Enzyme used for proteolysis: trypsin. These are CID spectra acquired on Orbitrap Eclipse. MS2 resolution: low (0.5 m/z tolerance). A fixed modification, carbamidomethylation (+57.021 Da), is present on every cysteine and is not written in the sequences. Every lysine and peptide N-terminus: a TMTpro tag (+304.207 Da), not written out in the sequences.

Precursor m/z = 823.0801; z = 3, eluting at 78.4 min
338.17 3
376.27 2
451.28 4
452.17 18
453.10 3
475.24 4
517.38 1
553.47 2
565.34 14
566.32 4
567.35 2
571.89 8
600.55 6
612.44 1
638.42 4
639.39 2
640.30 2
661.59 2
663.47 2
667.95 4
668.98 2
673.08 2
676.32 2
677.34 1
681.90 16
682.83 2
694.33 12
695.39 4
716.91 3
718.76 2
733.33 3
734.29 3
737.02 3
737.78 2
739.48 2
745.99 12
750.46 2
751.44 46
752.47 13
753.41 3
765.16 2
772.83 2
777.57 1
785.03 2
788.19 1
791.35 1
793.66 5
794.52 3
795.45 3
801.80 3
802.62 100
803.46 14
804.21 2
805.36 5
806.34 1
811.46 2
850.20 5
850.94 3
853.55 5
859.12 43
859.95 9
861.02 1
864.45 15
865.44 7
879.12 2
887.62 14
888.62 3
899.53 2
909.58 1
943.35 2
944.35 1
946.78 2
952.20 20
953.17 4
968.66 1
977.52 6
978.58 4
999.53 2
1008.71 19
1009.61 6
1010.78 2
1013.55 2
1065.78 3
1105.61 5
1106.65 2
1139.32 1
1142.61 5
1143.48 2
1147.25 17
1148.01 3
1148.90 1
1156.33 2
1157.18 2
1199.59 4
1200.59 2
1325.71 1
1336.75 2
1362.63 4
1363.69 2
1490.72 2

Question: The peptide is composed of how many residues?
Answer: Residue count: 18.

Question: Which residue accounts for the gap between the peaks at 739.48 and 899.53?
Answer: The gap amounts to 160.05; the matching residue is cysteine (C) with carbamidomethylation at residue mass 160.03.

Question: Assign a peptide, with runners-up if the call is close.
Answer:
  AVYTCNEGYQLLGEINYR (firm, 99%)

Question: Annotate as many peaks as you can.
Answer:
y2: 338.17
y3: 452.17
y4: 565.34
y5: 694.33
y6: 751.44
y7: 864.45
y8: 977.52
y9: 1105.61
y11: 1325.71
y11^2: 663.47
b2: 475.24
b3: 638.42
b4: 739.48
b5: 899.53
b6: 1013.55
b7: 1142.61
b8: 1199.59
b9: 1362.63
b9^2: 681.90
b10: 1490.72
b10^2: 745.99
b11^2: 802.62
b12^2: 859.12
b13^2: 887.62
b14^2: 952.20
b15^2: 1008.71
b17^2: 1147.25
y6-H2O: 733.33
y6-NH3: 734.29
y3 13C: 453.10
y4 13C: 566.32
b3 13C: 639.39
y5 13C: 695.39
y6 13C: 752.47
y7 13C: 865.44
y8 13C: 978.58
y9 13C: 1106.65
b7 13C: 1143.48
b8 13C: 1200.59
b9 13C: 1363.69

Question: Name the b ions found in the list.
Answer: b2, b3, b4, b5, b6, b7, b8, b9, b10, b11, b12, b13, b14, b15 and b17.

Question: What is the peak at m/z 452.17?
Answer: m/z 452.17 = y3; the last 3 residues (NYR), charge 1+.

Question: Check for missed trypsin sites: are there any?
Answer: No.

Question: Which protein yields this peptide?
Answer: Complement factor H (CFH, P08603), residues 110 to 127.